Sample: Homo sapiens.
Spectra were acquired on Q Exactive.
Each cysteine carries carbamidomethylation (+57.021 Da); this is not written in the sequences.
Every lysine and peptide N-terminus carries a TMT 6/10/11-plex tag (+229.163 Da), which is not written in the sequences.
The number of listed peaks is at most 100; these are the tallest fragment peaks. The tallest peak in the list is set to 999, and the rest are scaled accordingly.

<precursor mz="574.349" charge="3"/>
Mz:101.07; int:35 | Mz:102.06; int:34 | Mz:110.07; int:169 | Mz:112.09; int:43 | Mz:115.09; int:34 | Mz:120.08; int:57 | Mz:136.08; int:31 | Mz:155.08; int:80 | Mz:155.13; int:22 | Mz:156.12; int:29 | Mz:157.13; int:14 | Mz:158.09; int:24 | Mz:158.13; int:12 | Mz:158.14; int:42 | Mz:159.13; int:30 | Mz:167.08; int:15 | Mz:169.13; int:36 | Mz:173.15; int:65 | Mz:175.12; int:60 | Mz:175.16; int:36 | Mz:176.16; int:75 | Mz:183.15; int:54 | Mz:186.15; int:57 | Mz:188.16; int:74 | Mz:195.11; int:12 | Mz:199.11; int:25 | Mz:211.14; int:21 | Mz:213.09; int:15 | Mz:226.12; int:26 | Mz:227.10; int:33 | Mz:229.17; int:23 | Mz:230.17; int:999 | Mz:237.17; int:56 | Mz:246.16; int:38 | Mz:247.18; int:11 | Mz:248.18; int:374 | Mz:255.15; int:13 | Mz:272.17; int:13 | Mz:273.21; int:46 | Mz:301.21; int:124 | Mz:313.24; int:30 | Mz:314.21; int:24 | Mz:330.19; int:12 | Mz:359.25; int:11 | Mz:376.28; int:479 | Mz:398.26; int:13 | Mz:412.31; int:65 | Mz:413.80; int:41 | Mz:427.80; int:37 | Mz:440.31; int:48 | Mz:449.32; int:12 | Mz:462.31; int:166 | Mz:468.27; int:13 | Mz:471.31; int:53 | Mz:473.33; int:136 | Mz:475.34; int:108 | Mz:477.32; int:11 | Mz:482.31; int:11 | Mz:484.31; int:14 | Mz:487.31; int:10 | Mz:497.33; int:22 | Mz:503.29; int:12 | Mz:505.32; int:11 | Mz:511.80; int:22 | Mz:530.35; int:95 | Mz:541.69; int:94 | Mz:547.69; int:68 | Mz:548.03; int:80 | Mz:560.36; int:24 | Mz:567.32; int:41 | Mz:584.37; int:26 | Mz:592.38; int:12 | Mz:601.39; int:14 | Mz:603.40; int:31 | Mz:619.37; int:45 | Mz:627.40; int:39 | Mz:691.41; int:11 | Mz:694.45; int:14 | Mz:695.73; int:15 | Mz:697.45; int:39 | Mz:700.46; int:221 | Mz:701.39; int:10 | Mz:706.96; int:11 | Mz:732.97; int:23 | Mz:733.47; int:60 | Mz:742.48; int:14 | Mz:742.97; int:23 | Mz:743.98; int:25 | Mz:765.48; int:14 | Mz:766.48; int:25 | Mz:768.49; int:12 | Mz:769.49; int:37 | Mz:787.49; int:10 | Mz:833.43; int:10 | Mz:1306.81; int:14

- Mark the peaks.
  376.28 -> y1; 475.34 -> y2; 603.40 -> y3; 700.46 -> y4; 440.31 -> b2; 497.33 -> b3; 427.80 -> b4++; 359.25 -> y1-NH3; 592.38 -> y7-H3PO4++; 462.31 -> b5-H3PO4++; 412.31 -> a2; 541.69 -> prec-H3PO4+++; 101.07 -> immonium Q; 230.17 -> tag ion

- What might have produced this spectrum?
  PLGKS(ph)PQVK - 99%